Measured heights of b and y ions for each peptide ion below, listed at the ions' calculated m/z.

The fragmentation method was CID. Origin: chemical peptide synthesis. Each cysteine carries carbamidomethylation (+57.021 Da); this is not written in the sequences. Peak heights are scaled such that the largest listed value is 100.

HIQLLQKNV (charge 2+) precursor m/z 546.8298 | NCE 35
(232.129 18) <y2+> | (244.645 2) <y4++> | (246.650 7) <b4++> | (251.150 38) <b2+> |
(301.187 6) <y5++> | (303.192 3) <b5++> | (357.729 7) <y6++> | (360.224 23) <y3+> |
(367.221 2) <b6++> | (379.209 10) <b3+> | (421.758 3) <y7++> | (431.269 25) <b7++> |
(478.300 12) <y8++> | (488.283 94) <y4+> | (492.293 28) <b4+> | (601.367 14) <y5+> |
(605.377 46) <b5+> | (714.451 18) <y6+> | (733.436 100) <b6+> | (842.509 47) <y7+> |
(861.531 64) <b7+> | (955.594 11) <y8+> | (975.573 7) <b8+>

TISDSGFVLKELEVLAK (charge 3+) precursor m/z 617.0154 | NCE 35
(215.139 3) <b2+> | (716.924 2) <y13++> | (774.438 2) <y14++> | (817.954 100) <y15++>

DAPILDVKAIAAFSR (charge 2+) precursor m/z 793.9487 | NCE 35
(284.124 3) <b3+> | (397.208 5) <b4+> | (409.219 3) <y3+> | (480.257 8) <y4+> |
(481.793 4) <y9++> | (510.292 7) <b5+> | (539.306 2) <y10++> | (551.294 18) <y5+> |
(595.848 12) <y11++> | (625.319 5) <b6+> | (652.390 2) <y12++> | (663.377 2) <b13++> |
(664.378 15) <y6+> | (700.917 100) <y13++> | (706.893 1) <b14++> | (724.388 10) <b7+> |
(735.415 40) <y7+> | (736.435 53) <y14++> | (863.510 36) <y8+> | (923.520 7) <b9+> |
(962.578 31) <y9+> | (1036.604 7) <b10+> | (1077.605 39) <y10+> | (1107.641 3) <b11+> |
(1178.678 2) <b12+> | (1190.689 17) <y11+> | (1303.773 4) <y12+> | (1400.826 2) <y13+>

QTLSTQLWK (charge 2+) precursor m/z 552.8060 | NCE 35
(230.114 20) <b2+> | (333.192 80) <y2+> | (438.253 30) <y7++> | (446.276 40) <y3+> |
(574.335 50) <y4+> | (675.382 80) <y5+> | (762.414 100) <y6+> | (875.499 50) <y7+>

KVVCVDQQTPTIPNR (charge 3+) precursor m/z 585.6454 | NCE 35
(228.171 1) <b2+> | (244.138 1) <b4++> | (327.239 6) <b3+> | (349.203 42) <y6++> |
(386.215 41) <y3+> | (399.727 11) <y7++> | (415.215 2) <b7++> | (463.756 2) <y8++> |
(479.245 10) <b8++> | (487.270 3) <b4+> | (499.299 9) <y4+> | (527.786 2) <y9++> |
(529.769 64) <b9++> | (578.295 2) <b10++> | (586.338 1) <b5+> | (600.346 9) <y5+> |
(628.819 3) <b11++> | (634.833 1) <y11++> | (685.361 21) <b12++> | (697.399 100) <y6+> |
(701.365 6) <b6+> | (714.849 6) <y12++> | (764.383 2) <y13++> | (798.447 9) <y7+> |
(829.424 6) <b7+> | (926.505 2) <y8+> | (957.482 8) <b8+> | (1058.530 22) <b9+>

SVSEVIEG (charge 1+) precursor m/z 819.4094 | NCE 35
(318.166 1) <y3+> | (403.182 7) <b4+> | (417.234 4) <y4+> | (502.251 57) <b5+> |
(546.277 4) <y5+> | (615.335 82) <b6+> | (633.309 12) <y6+> | (744.377 100) <b7+>